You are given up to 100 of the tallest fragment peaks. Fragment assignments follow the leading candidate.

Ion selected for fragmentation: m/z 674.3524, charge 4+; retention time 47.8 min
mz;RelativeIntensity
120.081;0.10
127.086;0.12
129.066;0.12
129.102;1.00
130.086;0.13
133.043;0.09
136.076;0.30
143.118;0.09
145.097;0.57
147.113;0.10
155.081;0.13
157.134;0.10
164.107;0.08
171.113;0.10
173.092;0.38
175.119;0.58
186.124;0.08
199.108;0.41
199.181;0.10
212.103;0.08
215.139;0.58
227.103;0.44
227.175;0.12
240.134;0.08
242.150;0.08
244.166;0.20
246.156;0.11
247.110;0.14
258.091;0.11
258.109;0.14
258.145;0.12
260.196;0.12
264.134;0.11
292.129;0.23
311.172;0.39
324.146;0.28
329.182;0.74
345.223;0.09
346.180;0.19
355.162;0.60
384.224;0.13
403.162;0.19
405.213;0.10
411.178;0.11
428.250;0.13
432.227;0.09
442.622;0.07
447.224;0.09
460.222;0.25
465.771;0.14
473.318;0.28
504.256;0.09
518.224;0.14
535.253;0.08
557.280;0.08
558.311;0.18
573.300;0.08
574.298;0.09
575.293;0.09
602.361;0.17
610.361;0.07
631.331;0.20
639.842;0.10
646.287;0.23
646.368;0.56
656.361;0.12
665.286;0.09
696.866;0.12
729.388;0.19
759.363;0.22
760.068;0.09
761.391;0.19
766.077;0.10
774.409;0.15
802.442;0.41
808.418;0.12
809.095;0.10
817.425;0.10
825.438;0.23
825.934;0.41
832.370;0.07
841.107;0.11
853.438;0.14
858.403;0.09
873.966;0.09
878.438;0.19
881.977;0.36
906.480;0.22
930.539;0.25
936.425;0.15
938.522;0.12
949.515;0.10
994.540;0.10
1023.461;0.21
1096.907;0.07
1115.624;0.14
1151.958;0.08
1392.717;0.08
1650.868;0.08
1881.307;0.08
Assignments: 329.182 -> KEA internal; 355.162 -> PEQ internal; 175.119 -> y1; 145.097 -> a2; 802.442 -> y7; 825.934 -> y14²⁺ isotope; 311.172 -> KEA-H2O internal; 173.092 -> b2; 881.977 -> y15²⁺; 136.076 -> Y immonium; 473.318 -> y4; 930.539 -> y8; 646.287 -> PEQYQ internal; 825.438 -> y14²⁺; 759.363 -> PEQYQI internal; 631.331 -> b16³⁺; 761.391 -> y13²⁺; 558.311 -> y10²⁺; 602.361 -> y5; 1115.624 -> y10; 465.771 -> y8²⁺; 518.224 -> PEQY internal; 428.250 -> AEKV internal; 155.081 -> b2-H2O; 938.522 -> y16²⁺; 656.361 -> y6-NH3; 696.866 -> y12²⁺; 841.107 -> y21³⁺; 246.156 -> y2; 405.213 -> YQI internal; 639.842 -> y11²⁺; 345.223 -> y3; 1392.717 -> y12; 535.253 -> KENY internal; 242.150 -> a3
Ranking:
1) ATPEQYQILKENYGQKEAEKVAR isolated at M+1, probability 90%
Modified residues: none | Formula: C118H189N33O39 | Calculated monoisotopic mass: 2692.3820 Da | Share of listed intensity explained: 46% | From protein: Farnesyl pyrophosphate synthase (FDPS, P14324) | Position in protein: 344-366 | Organism: Homo sapiens | Stretches of unproven order: A1-T2, P3-Q7, G14-Q15, E17-A18

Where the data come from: The specimen is from Homo sapiens. Conditions of this sample: clinical group: histologically normal; time: fetal; material: liver; extract: basic reversed-phase peptide fractionation; method: basic reversed-phase fractionation, LTQ Orbitrap Elite; fraction: 16. Digestion protease: trypsin. The data were collected using HCD fragmentation.